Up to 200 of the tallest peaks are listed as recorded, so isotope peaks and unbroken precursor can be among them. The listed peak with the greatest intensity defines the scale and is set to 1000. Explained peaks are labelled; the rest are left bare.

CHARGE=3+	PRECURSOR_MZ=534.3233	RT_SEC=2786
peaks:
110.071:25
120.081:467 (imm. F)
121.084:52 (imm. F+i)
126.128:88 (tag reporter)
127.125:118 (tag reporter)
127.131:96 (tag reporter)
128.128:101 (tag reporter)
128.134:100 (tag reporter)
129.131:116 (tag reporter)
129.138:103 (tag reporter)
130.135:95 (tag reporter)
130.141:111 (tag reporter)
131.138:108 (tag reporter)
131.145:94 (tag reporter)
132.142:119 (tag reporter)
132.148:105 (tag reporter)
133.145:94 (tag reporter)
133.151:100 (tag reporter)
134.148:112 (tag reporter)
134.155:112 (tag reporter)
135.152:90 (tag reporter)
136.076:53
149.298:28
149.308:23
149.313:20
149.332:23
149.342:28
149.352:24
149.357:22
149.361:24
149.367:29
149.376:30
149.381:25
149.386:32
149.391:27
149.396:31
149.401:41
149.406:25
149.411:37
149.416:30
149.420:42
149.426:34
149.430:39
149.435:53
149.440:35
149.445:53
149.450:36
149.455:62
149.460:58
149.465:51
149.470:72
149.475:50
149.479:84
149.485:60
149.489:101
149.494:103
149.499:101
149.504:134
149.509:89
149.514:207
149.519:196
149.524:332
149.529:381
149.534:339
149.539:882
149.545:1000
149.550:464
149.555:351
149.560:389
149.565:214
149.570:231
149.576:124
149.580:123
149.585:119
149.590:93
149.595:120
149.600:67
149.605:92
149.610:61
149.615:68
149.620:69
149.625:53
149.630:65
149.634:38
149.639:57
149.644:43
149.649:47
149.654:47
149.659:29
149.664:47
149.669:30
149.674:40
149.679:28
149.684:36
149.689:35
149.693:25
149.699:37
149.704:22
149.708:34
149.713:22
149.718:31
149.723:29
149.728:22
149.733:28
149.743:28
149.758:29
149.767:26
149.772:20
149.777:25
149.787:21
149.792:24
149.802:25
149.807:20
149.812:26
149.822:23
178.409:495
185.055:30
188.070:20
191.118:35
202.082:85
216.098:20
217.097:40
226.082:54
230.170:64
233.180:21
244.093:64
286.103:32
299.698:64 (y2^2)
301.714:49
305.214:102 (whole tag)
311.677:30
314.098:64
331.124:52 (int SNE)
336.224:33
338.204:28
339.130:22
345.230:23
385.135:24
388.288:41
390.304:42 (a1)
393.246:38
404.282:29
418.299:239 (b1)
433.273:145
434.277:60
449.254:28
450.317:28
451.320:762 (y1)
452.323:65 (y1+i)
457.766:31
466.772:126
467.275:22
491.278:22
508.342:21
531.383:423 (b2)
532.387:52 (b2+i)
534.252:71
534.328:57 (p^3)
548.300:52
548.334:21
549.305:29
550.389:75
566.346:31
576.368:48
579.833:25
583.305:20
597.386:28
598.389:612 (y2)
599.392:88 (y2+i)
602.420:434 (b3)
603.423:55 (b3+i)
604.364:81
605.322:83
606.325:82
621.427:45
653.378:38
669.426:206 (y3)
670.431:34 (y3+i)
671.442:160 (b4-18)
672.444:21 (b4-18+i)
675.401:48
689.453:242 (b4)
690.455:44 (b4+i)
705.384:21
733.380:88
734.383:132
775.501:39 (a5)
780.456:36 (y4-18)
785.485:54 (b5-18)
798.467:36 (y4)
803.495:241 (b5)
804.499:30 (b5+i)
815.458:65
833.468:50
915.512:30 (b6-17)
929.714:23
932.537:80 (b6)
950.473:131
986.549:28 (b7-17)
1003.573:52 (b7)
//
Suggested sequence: [TMTpro]-LLASNEAFK[TMTpro]
Estimated confidence: 0.99
Runners-up: none close
PTMs: a TMTpro tag on the N-terminus and a TMTpro tag on K9
Chemical formula: C61[13C]14H123N13[15N]4O20
Mass error: -0.0 ppm
Backbone bonds with an ion: 8 of 8
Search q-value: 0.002
Species: Homo sapiens
Observed mass: 1599.948 Da
Termini: one end was not made by the enzyme
Residues the ladder does not order: none

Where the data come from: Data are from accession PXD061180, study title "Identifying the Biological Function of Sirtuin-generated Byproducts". Sample from Homo sapiens. Sample conditions: strain: HCT116; material: cell lysate; extract: soluble fraction after 48-58 °C heat gradient; multiplexed treatments: water control, O-acetyl-ADP-ribose, ADP-ribose, nicotinamide, NAD, AMP (1 mM each). Cleaved with trypsin. These are HCD spectra acquired on Orbitrap Fusion Lumos.